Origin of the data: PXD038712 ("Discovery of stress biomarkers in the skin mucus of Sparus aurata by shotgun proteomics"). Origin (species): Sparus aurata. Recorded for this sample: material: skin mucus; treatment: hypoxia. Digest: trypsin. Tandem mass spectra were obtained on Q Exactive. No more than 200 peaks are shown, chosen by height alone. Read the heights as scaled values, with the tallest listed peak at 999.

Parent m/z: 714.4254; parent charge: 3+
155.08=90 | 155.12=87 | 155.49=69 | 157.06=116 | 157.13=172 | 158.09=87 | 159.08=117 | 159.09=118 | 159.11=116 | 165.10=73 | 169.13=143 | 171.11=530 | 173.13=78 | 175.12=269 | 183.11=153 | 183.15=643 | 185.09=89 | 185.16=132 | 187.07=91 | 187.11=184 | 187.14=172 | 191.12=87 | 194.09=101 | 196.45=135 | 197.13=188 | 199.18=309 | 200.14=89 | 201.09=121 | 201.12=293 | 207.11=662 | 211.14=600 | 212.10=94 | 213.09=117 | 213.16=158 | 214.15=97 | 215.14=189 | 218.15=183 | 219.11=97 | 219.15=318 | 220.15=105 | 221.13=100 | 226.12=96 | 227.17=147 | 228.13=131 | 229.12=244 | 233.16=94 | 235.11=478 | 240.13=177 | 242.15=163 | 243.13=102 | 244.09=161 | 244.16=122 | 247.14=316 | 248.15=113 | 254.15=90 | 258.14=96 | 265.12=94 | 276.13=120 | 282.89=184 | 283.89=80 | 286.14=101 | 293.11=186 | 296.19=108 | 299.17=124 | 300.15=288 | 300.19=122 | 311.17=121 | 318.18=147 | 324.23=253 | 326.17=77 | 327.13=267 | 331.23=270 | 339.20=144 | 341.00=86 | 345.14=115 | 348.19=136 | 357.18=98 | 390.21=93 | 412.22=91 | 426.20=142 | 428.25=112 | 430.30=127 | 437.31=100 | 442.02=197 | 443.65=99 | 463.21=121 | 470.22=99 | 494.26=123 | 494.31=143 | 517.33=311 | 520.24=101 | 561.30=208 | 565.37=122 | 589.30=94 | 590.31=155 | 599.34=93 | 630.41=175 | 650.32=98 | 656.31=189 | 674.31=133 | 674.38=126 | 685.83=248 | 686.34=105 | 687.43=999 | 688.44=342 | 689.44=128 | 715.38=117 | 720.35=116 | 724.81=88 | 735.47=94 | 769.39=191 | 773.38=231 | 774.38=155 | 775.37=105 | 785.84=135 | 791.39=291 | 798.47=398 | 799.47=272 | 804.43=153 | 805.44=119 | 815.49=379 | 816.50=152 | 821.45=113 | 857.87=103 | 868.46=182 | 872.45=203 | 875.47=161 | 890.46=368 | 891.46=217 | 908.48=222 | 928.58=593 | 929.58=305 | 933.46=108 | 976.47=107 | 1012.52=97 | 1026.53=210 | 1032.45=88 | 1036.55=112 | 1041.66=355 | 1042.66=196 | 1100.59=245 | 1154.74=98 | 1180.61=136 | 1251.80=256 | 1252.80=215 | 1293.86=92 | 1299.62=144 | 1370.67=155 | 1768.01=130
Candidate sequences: {"AYLDQTVVPILLQGLSVLAK": "99%"}
Chemical formula: C100H169N23O28
Theoretical neutral mass: 2140.2507 Da
Error: +1.7 ppm
Intensity explained: 42%
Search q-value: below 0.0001
Observed mass: 2140.254 Da
Order not shown by the fragments: A1-Y2, Q5-V7, A19-K20
Assigned peaks: 687.43: y7, 207.11: a2, 928.58: y9, 235.11: b2, 798.47: y8-NH3, 815.49: y8, 890.46: b8, 1041.66: y10, 688.44: y7 13C, 517.33: y5, 929.58: y9 13C, 201.12: y2-NH3, 791.39: b7, 799.47: y8-NH3 13C, 331.23: y3, 327.13: int. DQT-H2O, 1251.80: y12, 324.23: int. PIL, 1100.59: b10, 773.38: b7-H2O, 891.46: b8 13C, 1252.80: y12 13C, 872.45: b8-H2O, 1042.66: y10 13C, 218.15: y2, 240.13: int. GLS-H2O, 630.41: y6, 774.38: b7-H2O 13C, 816.50: y8 13C, 348.19: b3, 674.31: b6-H2O, 689.44: y7 13C2, 430.30: y4, 299.17: int. LQG, 300.19: int. TVV, 565.37: int. PILLQ, 463.21: b4, 345.14: int. DQT, 428.25: int. QTVV, 296.19: int. VVP, 520.24: int. YLDQ, 437.31: int. PILL, 357.18: int. LDQ, 1154.74: y11, 258.14: int. GLS, 200.14: y2-H2O